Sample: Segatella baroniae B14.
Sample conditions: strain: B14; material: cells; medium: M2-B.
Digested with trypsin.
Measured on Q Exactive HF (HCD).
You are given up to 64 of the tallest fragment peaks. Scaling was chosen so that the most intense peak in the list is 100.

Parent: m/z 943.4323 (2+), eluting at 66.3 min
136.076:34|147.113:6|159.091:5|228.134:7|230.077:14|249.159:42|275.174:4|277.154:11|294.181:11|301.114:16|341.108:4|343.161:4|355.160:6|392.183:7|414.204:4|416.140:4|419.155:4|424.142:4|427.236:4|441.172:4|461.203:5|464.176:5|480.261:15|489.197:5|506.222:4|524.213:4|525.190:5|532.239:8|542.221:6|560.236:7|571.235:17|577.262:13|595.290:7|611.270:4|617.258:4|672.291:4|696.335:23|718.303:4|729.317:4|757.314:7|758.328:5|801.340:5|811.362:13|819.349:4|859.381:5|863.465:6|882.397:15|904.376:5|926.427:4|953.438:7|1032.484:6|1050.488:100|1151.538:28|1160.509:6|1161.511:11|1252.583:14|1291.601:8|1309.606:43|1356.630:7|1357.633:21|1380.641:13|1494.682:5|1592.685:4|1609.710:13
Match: YIDNAGTTPAADTDWFK
Est. probability: 99%
Modifications: none | Formula: C85H120N20O29 | Intensity explained: 75% | Cleavages seen: 15 of 16 | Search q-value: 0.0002 | Source protein: TonB-dependent outer membrane receptor (PBR_2400, D8DUK7) | Residues: 287-303 | Residues whose order the peaks leave open: Y1-I2
Peak annotations: 147.113 (y1), 294.181 (y2), 480.261 (y3), 595.290 (y4), 696.335 (y5), 811.362 (y6), 882.397 (y7), 953.438 (y8), 1050.488 (y9), 1151.538 (y10), 1252.583 (y11), 1309.606 (y12), 1380.641 (y13), 1494.682 (y14), 1609.710 (y15), 277.154 (b2), 392.183 (b3), 506.222 (b4), 577.262 (b5), 1592.685 (b15), 1032.484 (y9-H2O), 489.197 (b4-NH3), 560.236 (b5-NH3), 617.258 (b6-NH3), 718.303 (b7-NH3), 819.349 (b8-NH3), 249.159 (a2), 230.077 (int DN), 301.114 (int DNA), 343.161 (int IDN), 355.160 (int PAAD), 571.235 (int PAADTD), 136.076 (immonium Y), 159.091 (immonium W)